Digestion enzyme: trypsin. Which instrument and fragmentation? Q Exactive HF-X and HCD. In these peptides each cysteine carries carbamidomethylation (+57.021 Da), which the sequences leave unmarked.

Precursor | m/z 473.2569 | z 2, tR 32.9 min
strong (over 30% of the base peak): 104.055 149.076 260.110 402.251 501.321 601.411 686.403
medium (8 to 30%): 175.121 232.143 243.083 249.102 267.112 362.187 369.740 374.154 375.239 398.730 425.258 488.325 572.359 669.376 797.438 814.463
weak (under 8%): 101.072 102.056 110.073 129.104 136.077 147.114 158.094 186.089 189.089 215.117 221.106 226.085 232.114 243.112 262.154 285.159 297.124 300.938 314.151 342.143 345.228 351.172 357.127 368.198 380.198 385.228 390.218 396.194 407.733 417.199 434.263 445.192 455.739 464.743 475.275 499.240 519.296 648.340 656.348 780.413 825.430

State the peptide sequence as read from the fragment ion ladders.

The precursor m/z of 473.2569 at charge 2+ translates to a neutral mass of 944.499 Da.

y series read C-terminus first; origin at water plus a proton (19.018):
y1 175.121: +156.103 = R
y2 232.143: +57.022 = G
y3 345.228: +113.085 = L/I
y4 402.251: +57.023 = G
y5 501.321: +99.070 = V
y6 572.359: +71.038 = A
y7 686.403: +114.044 = N
y8 814.463: +128.060 = Q
Beyond the last y ion, up to the whole peptide (MH+): 131.04 = M

b ladder (N-terminus first), start = proton (1.007):
b2 260.110: +259.103 = maybe C(+57.02) + V, or M + Q; order not shown
b3 374.154: +114.044 = N
b4 445.192: +71.038 = A

The peptide in the match is MQNAVGLGR, at 944.486 Da by calculation. The mass differences alone cannot distinguish L from I.

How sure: 99%
Peak identities:
  686.40 y7
  104.06 Imm-M
  402.25 y4
  260.11 b2
  501.32 y5
  572.36 y6
  797.44 y8-NH3
  243.08 b2-NH3
  814.46 y8
  374.15 b3
  175.12 y1
  669.38 y7-NH3
  232.14 y2
  445.19 b4
  158.09 y1-NH3
  314.15 internal QNA
  243.11 internal QN
  345.23 y3
  385.23 y4-NH3
  464.74 parent-NH3^2
  101.07 Imm-Q
  285.16 internal NAV
  232.11 a2
  186.09 internal NA
  407.73 y8^2
  215.12 y2-NH3
  357.13 b3-NH3
  417.20 a4